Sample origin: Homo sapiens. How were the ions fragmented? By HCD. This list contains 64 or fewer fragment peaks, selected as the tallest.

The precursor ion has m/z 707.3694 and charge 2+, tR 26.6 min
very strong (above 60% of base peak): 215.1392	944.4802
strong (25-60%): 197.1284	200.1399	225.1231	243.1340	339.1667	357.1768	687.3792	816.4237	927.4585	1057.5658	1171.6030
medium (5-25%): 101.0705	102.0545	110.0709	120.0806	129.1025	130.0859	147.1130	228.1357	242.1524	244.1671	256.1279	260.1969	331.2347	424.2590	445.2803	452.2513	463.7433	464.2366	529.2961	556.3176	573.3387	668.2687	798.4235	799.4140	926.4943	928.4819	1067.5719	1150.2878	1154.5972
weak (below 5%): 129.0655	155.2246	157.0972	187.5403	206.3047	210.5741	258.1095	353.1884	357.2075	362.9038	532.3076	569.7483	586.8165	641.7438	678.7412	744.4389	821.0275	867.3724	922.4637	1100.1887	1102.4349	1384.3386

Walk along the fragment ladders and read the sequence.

Charge 2+ and m/z 707.3694 put the neutral mass of the precursor at 1412.724 Da.

y ions: C-terminus first, starting mass water plus a proton (19.018):
y1 147.1130: +128.0952 = K
y2 260.1969: +113.0839 = L/I
y3 331.2347: +71.0378 = A
y4 445.2803: +114.0456 = N
y5 573.3387: +128.0584 = Q
y6 687.3792: +114.0405 = N
y7 816.4237: +129.0445 = E
y8 944.4802: +128.0565 = Q
y9 1057.5658: +113.0856 = L/I
y10 1171.6030: +114.0372 = N
Spacing between the final y ion and MH+: 242.13 = a gap consistent with E + L/I, or K + N

b series, read from the N-terminus, starting from a proton (1.007):
b2 243.1340: +242.1267 = a gap consistent with E + L/I, or K + N
b3 357.1768: +114.0428 = N

That gives [gap 242.1267]NLQENQNALK; these steps do not settle the rest. L is written for L/I.

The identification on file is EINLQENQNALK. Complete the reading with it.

242.1267 = EI (calculated 242.127)
The peptide's calculated mass is 1412.726 Da.

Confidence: secure, 99%
Peak annotations: 101.0705 = imm(Q); 102.0545 = a_1; 129.1025 = y_1-H2O; 130.0859 = y_1-NH3; 147.1130 = y_1; 200.1399 = internal IN-CO; 215.1392 = a_2; 225.1231 = b_2-H2O; 228.1357 = internal IN; 242.1524 = internal LQ; 243.1340 = b_2; 258.1095 = internal QE; 260.1969 = y_2; 331.2347 = y_3; 339.1667 = b_3-H2O; 357.1768 = b_3; 445.2803 = y_4; 452.2513 = b_4-H2O; 463.7433 = y_8-H2O 2+; 573.3387 = y_5; 687.3792 = y_6; 816.4237 = y_7; 927.4585 = y_8-NH3; 944.4802 = y_8; 1057.5658 = y_9; 1171.6030 = y_10